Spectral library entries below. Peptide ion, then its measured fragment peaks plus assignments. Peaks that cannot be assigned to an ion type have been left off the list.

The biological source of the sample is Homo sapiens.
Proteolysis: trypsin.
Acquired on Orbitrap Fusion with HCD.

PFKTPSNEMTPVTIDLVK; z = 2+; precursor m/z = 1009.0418
m/z:129.1024 | abundance:85 | ann:y1-H2O
m/z:147.1130 | abundance:20 | ann:y1
m/z:217.1335 | abundance:42 | ann:a2
m/z:245.1284 | abundance:39 | ann:b2
m/z:246.1812 | abundance:16 | ann:y2
m/z:276.1706 | abundance:24 | ann:internal FK
m/z:359.2655 | abundance:15 | ann:y3
m/z:373.2237 | abundance:48 | ann:b3
m/z:456.2603 | abundance:19 | ann:b4-H2O
m/z:474.2695 | abundance:100 | ann:b4
m/z:526.2874 | abundance:17 | ann:internal PVTID
m/z:660.2676 | abundance:10 | ann:internal PSNEMT
m/z:688.4235 | abundance:16 | ann:y6
m/z:772.4036 | abundance:14 | ann:b7
m/z:822.9297 | abundance:8 | ann:y15 2+
m/z:823.4336 | abundance:9 | ann:y15 2+ M+1
m/z:829.9084 | abundance:21 | ann:b15 2+
m/z:884.5453 | abundance:56 | ann:y8
m/z:886.9747 | abundance:20 | ann:y16 2+
m/z:985.5931 | abundance:19 | ann:y9
m/z:1000.0349 | abundance:10 | ann:parent-H2O 2+
m/z:1000.5314 | abundance:18 | ann:parent-NH3 2+
m/z:1116.6373 | abundance:17 | ann:y10
m/z:1133.5288 | abundance:22 | ann:b10
m/z:1245.6779 | abundance:10 | ann:y11
m/z:1329.6512 | abundance:8 | ann:b12
m/z:1359.7203 | abundance:8 | ann:y12
m/z:1446.7548 | abundance:13 | ann:y13
m/z:1526.7904 | abundance:10 | ann:y14-NH3
m/z:1644.8524 | abundance:33 | ann:y15
Probability: 99%

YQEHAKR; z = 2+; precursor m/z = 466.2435
m/z:136.0758 | abundance:100 | ann:immonium Y
m/z:175.1189 | abundance:29 | ann:y1
m/z:209.1030 | abundance:2 | ann:internal HA
m/z:256.1582 | abundance:8 | ann:y4 2+
m/z:258.1086 | abundance:3 | ann:internal QE
m/z:264.1344 | abundance:3 | ann:a2
m/z:267.1084 | abundance:4 | ann:internal EH
m/z:275.1025 | abundance:9 | ann:b2-NH3
m/z:292.1291 | abundance:23 | ann:b2
m/z:303.2136 | abundance:9 | ann:y2
m/z:311.6752 | abundance:8 | ann:y5-H2O 2+
m/z:320.6791 | abundance:5 | ann:y5 2+
m/z:338.1457 | abundance:2 | ann:internal EHA
m/z:374.2511 | abundance:20 | ann:y3
m/z:375.7040 | abundance:18 | ann:y6-H2O 2+
m/z:376.1960 | abundance:27 | ann:y6-NH3 2+
m/z:384.7096 | abundance:16 | ann:y6 2+
m/z:421.1720 | abundance:4 | ann:b3
m/z:457.2347 | abundance:3 | ann:parent-H2O 2+
m/z:457.7292 | abundance:6 | ann:parent-NH3 2+
m/z:511.3099 | abundance:34 | ann:y4
m/z:530.2339 | abundance:3 | ann:a4
m/z:558.2285 | abundance:3 | ann:b4
m/z:622.3428 | abundance:4 | ann:y5-H2O
m/z:623.3276 | abundance:4 | ann:y5-NH3
m/z:629.2677 | abundance:3 | ann:b5
m/z:640.3528 | abundance:67 | ann:y5
m/z:751.3848 | abundance:8 | ann:y6-NH3
m/z:757.3632 | abundance:2 | ann:b6
m/z:768.4105 | abundance:17 | ann:y6
Probability: 99%